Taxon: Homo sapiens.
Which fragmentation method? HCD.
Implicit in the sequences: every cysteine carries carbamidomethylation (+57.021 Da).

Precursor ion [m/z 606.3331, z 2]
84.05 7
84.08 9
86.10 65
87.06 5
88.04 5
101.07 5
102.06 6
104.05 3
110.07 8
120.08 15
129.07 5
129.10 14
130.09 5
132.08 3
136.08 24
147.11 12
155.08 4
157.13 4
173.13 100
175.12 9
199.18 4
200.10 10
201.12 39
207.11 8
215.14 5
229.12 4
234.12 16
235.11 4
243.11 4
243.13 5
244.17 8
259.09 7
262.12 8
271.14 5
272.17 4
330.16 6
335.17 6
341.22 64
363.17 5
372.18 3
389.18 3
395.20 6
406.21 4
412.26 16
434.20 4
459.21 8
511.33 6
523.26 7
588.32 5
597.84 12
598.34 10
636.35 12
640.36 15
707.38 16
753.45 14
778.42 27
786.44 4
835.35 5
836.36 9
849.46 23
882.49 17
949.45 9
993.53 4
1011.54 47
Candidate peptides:
1. SIEEIEVAPPK, 99%
Modifications: none | Calculated monoisotopic mass: 1210.6445 Da | Mass error: +5.9 ppm | Intensity explained: 60% | Bond coverage: 9 of 10 | Order not fixed by the main ion series: S1-I2
Fragment annotation: 84.05 -> imm. E-18, 84.08 -> imm. K-17, 86.10 -> imm. L/I, 102.06 -> imm. E, 129.10 -> y1-18, 130.09 -> y1-17, 147.11 -> y1, 173.13 -> a2, 201.12 -> b2, 215.14 -> int IE-28, 229.12 -> int EV, 243.13 -> int IE, 244.17 -> y2, 259.09 -> int EE, 330.16 -> b3, 341.22 -> y3, 372.18 -> int IEE, 412.26 -> y4, 459.21 -> b4, 511.33 -> y5, 640.36 -> y6, 753.45 -> y7, 882.49 -> y8, 993.53 -> y9-18, 1011.54 -> y9